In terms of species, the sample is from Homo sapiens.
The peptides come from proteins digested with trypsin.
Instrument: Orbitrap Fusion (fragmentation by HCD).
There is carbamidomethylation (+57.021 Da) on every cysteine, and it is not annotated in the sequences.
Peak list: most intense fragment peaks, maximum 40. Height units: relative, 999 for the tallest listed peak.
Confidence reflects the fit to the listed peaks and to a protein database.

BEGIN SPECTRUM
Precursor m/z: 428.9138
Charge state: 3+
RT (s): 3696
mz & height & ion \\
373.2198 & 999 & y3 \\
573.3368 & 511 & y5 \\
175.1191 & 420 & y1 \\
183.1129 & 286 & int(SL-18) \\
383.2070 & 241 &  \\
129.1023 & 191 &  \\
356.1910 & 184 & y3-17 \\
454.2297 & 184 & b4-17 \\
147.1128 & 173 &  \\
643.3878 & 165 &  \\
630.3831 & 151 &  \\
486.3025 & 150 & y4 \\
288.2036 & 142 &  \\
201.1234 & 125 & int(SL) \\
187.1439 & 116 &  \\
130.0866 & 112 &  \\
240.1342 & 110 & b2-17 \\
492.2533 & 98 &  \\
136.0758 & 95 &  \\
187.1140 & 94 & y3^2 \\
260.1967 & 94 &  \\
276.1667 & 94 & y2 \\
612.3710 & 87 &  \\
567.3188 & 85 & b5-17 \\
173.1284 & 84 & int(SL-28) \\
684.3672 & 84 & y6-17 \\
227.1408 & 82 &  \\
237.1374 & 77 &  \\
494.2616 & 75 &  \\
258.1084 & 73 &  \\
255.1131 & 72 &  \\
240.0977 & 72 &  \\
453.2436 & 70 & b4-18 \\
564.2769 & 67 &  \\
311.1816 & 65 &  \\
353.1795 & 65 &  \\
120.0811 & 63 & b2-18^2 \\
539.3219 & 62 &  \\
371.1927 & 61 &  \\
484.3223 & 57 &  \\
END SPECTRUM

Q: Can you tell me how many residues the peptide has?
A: Number of residues: 11.

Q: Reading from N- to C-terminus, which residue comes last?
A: That is arginine (R).

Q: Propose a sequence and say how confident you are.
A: QKVDLQSLPTR
Probability: 99%

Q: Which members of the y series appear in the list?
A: y1, y2, y3, y4 and y5.